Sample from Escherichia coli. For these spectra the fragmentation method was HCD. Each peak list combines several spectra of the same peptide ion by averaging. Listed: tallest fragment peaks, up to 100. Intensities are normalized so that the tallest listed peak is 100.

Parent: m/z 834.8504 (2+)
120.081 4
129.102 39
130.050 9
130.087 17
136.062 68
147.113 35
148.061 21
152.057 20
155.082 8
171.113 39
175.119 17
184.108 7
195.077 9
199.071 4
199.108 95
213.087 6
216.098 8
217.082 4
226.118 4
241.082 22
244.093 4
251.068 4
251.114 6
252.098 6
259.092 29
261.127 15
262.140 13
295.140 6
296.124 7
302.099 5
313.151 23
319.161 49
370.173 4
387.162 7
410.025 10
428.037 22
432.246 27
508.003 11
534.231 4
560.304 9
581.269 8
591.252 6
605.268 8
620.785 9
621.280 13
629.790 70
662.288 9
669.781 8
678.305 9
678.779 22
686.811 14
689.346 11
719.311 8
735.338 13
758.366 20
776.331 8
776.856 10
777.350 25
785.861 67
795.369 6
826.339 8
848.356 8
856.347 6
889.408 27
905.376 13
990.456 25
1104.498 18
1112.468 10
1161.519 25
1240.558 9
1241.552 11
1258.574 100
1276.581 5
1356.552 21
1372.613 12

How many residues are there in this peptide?
Residues: 15.

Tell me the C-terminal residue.
Lysine, K.

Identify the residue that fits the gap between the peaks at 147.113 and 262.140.
That is a gap of 115.027, so it matches aspartate (D) (residue mass 115.027).

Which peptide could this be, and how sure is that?
TPNPGNTMS(+79.97)EQLGDK
Estimated probability: 0.99

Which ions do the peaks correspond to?
y12-H3PO4 1258.574
b2 199.108
y12-H3PO4^2 629.790
parent-H3PO4^2 785.861
y3 319.161
y1-H2O 129.102
a2 171.113
y1 147.113
y8-H3PO4 889.408
y4 432.246
y11-H3PO4 1161.519
y9-H3PO4 990.456
b3 313.151
y12^2 678.779
y12 1356.552
y7-H3PO4 758.366
y10-H3PO4 1104.498
y1-NH3 130.087
y13-H3PO4^2 686.811
y2 262.140
y14-H3PO4^2 735.338
y13-H3PO4 1372.613
y6 689.346
y5 560.304
parent-NH3^2 826.339
internal PG 155.082
internal NT 216.098
b6 581.269
b3-NH3 296.124
b3-H2O 295.140
y7 856.347
internal PGNT 370.173

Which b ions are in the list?
b2, b3 and b6.

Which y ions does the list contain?
y1, y2, y3, y4, y5, y6, y7 and y12.